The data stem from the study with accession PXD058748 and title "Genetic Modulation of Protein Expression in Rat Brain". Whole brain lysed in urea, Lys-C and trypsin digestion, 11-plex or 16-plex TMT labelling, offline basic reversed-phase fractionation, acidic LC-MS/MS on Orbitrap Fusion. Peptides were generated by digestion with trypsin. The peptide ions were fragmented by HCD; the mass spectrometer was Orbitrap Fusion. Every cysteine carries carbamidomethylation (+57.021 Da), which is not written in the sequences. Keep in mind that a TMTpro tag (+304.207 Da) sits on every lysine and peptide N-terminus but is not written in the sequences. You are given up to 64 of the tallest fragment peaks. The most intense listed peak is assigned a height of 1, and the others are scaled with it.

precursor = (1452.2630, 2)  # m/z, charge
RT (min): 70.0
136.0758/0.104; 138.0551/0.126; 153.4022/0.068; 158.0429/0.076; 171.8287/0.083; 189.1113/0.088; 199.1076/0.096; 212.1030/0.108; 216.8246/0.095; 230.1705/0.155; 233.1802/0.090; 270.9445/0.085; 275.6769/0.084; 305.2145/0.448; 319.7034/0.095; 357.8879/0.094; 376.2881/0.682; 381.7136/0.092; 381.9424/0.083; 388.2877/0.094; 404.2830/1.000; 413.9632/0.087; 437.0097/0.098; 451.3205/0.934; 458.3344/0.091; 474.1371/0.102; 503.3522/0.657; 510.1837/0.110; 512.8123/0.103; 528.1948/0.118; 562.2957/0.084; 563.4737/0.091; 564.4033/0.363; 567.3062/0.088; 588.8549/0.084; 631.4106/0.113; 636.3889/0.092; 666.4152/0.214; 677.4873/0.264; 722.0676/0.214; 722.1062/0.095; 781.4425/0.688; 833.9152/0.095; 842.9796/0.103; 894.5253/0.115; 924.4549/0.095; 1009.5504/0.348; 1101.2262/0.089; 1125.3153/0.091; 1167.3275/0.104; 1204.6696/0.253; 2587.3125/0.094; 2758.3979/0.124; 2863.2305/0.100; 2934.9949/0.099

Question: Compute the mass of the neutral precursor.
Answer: The value is 2902.511 Da, the product of (m/z − 1.00728) and 2.

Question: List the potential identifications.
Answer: VVYDLDNPNYTTPEEGDILK
Match probability: 99%

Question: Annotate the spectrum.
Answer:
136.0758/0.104 [imm. Y]; 138.0551/0.126 [unassigned]; 153.4022/0.068 [unassigned]; 158.0429/0.076 [unassigned]; 171.8287/0.083 [unassigned]; 189.1113/0.088 [unassigned]; 199.1076/0.096 [internal-TP]; 212.1030/0.108 [internal-NP]; 216.8246/0.095 [unassigned]; 230.1705/0.155 [unassigned]; 233.1802/0.090 [unassigned]; 270.9445/0.085 [unassigned]; 275.6769/0.084 [unassigned]; 305.2145/0.448 [cleaved tag]; 319.7034/0.095 [unassigned]; 357.8879/0.094 [unassigned]; 376.2881/0.682 [a(1)]; 381.7136/0.092 [unassigned]; 381.9424/0.083 [unassigned]; 388.2877/0.094 [unassigned]; 404.2830/1.000 [b(1)]; 413.9632/0.087 [unassigned]; 437.0097/0.098 [unassigned]; 451.3205/0.934 [y(1)]; 458.3344/0.091 [unassigned]; 474.1371/0.102 [unassigned]; 503.3522/0.657 [b(2)]; 510.1837/0.110 [unassigned]; 512.8123/0.103 [unassigned]; 528.1948/0.118 [internal-PEEGD]; 562.2957/0.084 [unassigned]; 563.4737/0.091 [unassigned]; 564.4033/0.363 [y(2)]; 567.3062/0.088 [unassigned]; 588.8549/0.084 [unassigned]; 631.4106/0.113 [unassigned]; 636.3889/0.092 [unassigned]; 666.4152/0.214 [b(3)]; 677.4873/0.264 [y(3)]; 722.0676/0.214 [unassigned]; 722.1062/0.095 [unassigned]; 781.4425/0.688 [b(4)]; 833.9152/0.095 [unassigned]; 842.9796/0.103 [unassigned]; 894.5253/0.115 [b(5)]; 924.4549/0.095 [unassigned]; 1009.5504/0.348 [b(6)]; 1101.2262/0.089 [unassigned]; 1125.3153/0.091 [unassigned]; 1167.3275/0.104 [unassigned]; 1204.6696/0.253 [y(8)]; 2587.3125/0.094 [unassigned]; 2758.3979/0.124 [unassigned]; 2863.2305/0.100 [unassigned]; 2934.9949/0.099 [unassigned]

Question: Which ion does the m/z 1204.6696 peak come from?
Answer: mz=1204.6696; ion=y(8); description=the last 8 residues (PEEGDILK), charge 1+

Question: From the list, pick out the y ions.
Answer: y1, y2, y3 and y8.

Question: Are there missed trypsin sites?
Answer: Zero.